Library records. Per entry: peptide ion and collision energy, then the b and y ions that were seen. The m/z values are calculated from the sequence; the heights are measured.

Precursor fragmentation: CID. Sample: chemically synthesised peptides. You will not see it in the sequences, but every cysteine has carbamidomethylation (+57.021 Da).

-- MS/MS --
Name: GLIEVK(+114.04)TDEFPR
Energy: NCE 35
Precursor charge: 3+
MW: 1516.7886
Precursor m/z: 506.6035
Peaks
171.113 9.00 b2
272.172 8.00 y2
284.197 9.00 b3
332.158 3.00 y5^2+
377.727 5.00 b6^2+
382.682 18.99 y6^2+
413.239 9.00 b4
419.240 18.01 y3
428.250 4.00 b7^2+
485.764 12.00 b8^2+
512.308 3.00 b5
548.283 15.00 y4
550.285 10.00 b9^2+
553.285 23.00 y8^2+
617.807 42.99 y9^2+
623.819 2.00 b10^2+
663.310 9.00 y5
674.349 100.00 y10^2+
754.446 11.00 b6
764.357 8.00 y6
855.493 2.00 b7

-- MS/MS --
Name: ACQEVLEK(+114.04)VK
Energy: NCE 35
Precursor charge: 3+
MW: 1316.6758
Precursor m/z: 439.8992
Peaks
147.113 6.00 y1
232.075 6.00 b2
244.663 2.00 y3^2+
246.181 20.00 y2
309.184 6.00 y4^2+
360.134 3.00 b3
365.727 41.99 y5^2+
415.261 14.00 y6^2+
479.782 4.00 y7^2+
488.319 49.00 y3
489.176 47.00 b4
536.758 15.00 b8^2+
543.811 23.00 y8^2+
586.292 6.00 b9^2+
588.245 100.00 b5
617.362 91.99 y4
623.827 6.00 y9^2+
701.329 17.00 b6
730.446 32.01 y5
830.371 4.00 b7

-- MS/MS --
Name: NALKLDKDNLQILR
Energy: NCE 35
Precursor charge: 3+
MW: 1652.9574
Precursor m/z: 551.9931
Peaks
175.119 5.00 y1
186.087 1.00 b2
201.147 1.00 y3^2+
265.176 3.00 y4^2+
288.203 15.00 y2
321.719 6.00 y5^2+
378.740 2.00 y6^2+
392.240 3.00 b7^2+
401.287 46.00 y3
427.266 50.00 b4
436.253 1.00 y7^2+
449.753 5.00 b8^2+
500.301 11.00 y8^2+
506.775 15.00 b9^2+
529.346 100.00 y4
540.350 21.00 b5
557.814 5.00 y9^2+
563.317 17.00 b10^2+
614.356 79.98 y10^2+
627.346 14.00 b11^2+
642.430 16.00 y5
655.377 7.00 b6
678.404 6.00 y11^2+
683.888 6.00 b12^2+
740.430 7.00 b13^2+
756.473 9.00 y6
770.464 8.00 y13^2+
783.472 4.00 b7
871.500 6.00 y7
898.499 3.00 b8
1012.542 4.00 b9
1125.626 2.00 b10

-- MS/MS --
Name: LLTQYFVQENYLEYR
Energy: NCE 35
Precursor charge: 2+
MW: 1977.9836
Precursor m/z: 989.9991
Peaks
338.182 18.01 y2
456.282 2.00 b4
467.225 25.00 y3
580.309 20.00 y4
619.345 12.00 b5
743.372 39.99 y5
762.362 10.00 y11^2+
766.413 10.00 b6
826.391 3.00 y12^2+
857.415 39.99 y6
865.482 26.00 b7
876.915 40.99 y13^2+
933.457 25.00 y14^2+
1114.516 100.00 y8
1122.583 27.00 b9
1213.585 33.01 y9
1236.626 7.00 b10
1360.653 37.01 y10
1399.689 27.00 b11
1512.773 23.00 b12
1523.717 16.00 y11
1641.816 12.00 b13
1651.775 7.00 y12
1804.879 4.00 b14